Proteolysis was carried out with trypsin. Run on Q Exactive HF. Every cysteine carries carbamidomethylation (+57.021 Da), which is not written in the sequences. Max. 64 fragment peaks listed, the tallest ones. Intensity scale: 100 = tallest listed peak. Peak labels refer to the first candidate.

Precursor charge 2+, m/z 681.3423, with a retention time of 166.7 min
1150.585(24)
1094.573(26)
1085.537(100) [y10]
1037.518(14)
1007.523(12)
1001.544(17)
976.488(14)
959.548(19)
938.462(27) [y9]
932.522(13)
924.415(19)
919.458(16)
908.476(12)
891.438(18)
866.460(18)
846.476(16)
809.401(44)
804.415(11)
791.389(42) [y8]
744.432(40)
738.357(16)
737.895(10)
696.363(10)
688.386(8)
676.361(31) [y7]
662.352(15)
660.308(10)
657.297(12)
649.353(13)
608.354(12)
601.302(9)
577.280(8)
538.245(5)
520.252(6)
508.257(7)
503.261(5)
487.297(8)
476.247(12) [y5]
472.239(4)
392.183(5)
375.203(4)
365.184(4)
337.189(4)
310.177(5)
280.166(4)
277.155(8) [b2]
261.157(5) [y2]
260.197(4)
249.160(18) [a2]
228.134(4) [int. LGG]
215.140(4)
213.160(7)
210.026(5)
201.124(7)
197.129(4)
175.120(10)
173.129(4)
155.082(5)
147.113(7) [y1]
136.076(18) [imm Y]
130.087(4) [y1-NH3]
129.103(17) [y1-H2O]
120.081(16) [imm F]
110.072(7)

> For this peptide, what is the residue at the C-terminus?
Lysine, symbol K.

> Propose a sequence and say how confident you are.
IYFFDSLGGTNK 0.99